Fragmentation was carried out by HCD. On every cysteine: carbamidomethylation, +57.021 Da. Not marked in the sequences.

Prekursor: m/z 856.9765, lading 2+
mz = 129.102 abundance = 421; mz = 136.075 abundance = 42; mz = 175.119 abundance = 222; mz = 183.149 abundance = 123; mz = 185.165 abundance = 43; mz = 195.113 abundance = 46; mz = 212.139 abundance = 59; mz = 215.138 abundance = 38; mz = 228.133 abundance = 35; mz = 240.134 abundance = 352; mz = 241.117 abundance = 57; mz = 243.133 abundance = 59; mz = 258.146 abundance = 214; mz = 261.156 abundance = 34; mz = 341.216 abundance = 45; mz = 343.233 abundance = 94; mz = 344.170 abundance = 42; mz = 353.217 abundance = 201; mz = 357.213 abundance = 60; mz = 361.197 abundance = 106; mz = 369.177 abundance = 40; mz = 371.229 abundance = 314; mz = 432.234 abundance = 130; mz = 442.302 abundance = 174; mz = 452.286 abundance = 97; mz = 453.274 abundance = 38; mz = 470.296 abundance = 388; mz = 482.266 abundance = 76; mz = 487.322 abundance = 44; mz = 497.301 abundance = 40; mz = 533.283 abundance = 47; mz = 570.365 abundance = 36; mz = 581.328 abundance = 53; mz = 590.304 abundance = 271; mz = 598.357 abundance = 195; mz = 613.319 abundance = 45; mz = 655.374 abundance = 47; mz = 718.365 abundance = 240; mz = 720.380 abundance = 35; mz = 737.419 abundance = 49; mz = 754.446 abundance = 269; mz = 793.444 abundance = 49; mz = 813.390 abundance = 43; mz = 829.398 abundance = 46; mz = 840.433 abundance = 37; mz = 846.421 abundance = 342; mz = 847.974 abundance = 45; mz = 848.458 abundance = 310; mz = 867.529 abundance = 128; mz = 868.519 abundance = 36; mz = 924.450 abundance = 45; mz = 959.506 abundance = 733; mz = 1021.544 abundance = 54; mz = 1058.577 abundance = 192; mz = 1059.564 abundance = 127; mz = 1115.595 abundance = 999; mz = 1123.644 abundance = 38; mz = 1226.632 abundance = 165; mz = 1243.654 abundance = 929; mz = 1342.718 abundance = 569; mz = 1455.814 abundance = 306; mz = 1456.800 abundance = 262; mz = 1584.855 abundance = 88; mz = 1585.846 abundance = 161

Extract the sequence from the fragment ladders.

Precursor m/z 856.9765, charge 2+, neutral mass 1711.938 Da.

y ions in order from the C-terminus, measured from water plus a proton (19.018):
y1 175.119: +156.101 = R
y2 361.197: +186.078 = W
y3 432.234: +71.037 = A
y4 533.283: +101.049 = T
y5 590.304: +57.021 = G
y6 718.365: +128.061 = Q
y7 846.421: +128.056 = Q
y8 959.506: +113.085 = L/I
y9 1058.577: +99.071 = V
y10 1115.595: +57.018 = G
y11 1243.654: +128.059 = Q
y12 1342.718: +99.064 = V
y13 1455.814: +113.096 = L/I
y14 1584.855: +129.041 = E
Last y ion to whole peptide (MH+): 128.09 = K

b series read N-terminus first; origin at a proton (1.007):
b2 258.146: +257.139 = a gap, perhaps E + K, or R + T
b3 371.229: +113.083 = L/I
b4 470.296: +99.067 = V
b5 598.357: +128.061 = Q
b6 655.374: +57.017 = G
b7 754.446: +99.072 = V
b8 867.529: +113.083 = L/I
b10 1123.644: +256.115 = a gap consistent with Q + Q

Matched to KEIVQGVLQQGTAWR, 1711.937 Da calc. These steps cannot tell L from I.

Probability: 0.99
Explained peaks: 175.119 (y1); 361.197 (y2); 432.234 (y3); 533.283 (y4); 590.304 (y5); 718.365 (y6); 846.421 (y7); 959.506 (y8); 1058.577 (y9); 1115.595 (y10); 1243.654 (y11); 1342.718 (y12); 1455.814 (y13); 1584.855 (y14); 258.146 (b2); 371.229 (b3); 470.296 (b4); 598.357 (b5); 655.374 (b6); 754.446 (b7); 867.529 (b8); 1123.644 (b10); 344.170 (y2-NH3); 829.398 (y7-NH3); 1226.632 (y11-NH3); 613.319 (y11-H2O^2); 240.134 (b2-H2O); 241.117 (b2-NH3); 353.217 (b3-H2O); 452.286 (b4-H2O); 453.274 (b4-NH3); 581.328 (b5-NH3); 737.419 (b7-NH3); 343.233 (a3); 442.302 (a4); 570.365 (a5); 847.974 (parent-H2O^2); 848.458 (parent-NH3^2); 215.138 (internal EI-CO); 228.133 (internal VQ); 243.133 (internal EI); 341.216 (internal IVQ); 1585.846 (y14 M+1)